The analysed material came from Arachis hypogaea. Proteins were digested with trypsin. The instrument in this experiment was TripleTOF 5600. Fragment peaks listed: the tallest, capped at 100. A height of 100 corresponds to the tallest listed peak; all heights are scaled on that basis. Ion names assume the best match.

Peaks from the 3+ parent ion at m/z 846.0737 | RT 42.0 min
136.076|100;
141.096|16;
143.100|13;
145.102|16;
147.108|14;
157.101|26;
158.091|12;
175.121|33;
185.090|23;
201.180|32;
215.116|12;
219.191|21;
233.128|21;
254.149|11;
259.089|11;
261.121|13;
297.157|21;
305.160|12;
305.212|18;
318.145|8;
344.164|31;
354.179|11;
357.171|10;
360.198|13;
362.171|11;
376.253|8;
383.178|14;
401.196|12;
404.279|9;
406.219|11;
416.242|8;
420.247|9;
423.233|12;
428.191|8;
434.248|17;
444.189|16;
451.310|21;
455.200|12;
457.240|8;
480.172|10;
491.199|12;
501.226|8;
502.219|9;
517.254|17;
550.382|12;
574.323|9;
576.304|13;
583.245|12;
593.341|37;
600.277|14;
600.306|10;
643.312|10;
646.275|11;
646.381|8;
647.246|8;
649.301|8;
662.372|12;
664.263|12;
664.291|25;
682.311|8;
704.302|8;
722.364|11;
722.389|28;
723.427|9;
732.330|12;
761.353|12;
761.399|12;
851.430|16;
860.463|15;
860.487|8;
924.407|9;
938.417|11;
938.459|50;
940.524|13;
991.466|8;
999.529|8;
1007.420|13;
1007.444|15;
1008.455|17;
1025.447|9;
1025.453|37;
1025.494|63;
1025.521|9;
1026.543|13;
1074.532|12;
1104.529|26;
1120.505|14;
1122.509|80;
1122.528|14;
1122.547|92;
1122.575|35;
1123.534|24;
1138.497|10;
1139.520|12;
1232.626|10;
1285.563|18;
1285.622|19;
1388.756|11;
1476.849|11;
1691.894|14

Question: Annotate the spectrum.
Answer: imm. Y 136.08 | y1-NH3+ 158.09 | y1+ 175.12 | internal-PAQ 297.16 | y2-NH3+ 305.16 | b3+ 318.15 | internal-PYT-H2O 344.16 | internal-GPAQ 354.18 | internal-PYT 362.17 | y3+ 423.23 | y5-NH3+ 576.30 | y5+ 593.34 | b6-CH4SO+ 600.28 | y11++ 643.31 | b6-H2O+ 646.28 | b6-NH3+ 647.25 | b6+ 664.26 | y6+ 722.39 | y7+ 851.43 | b8+ 924.41 | y8+ 938.46 | b9-H2O+ 1007.42 | y9-NH3+ 1008.46 | b9+ 1025.45 | y9+ 1025.49 | y18++ 1074.53 | y10-H2O+ 1104.53 | b10-H2O+ 1120.51 | y10+ 1122.55 | y11+ 1285.62

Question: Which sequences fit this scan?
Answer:
#1 YGPAQM(+15.99)PYTLLYPSSEEGLTFR | 99%

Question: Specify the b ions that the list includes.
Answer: b3, b6, b8 and b9.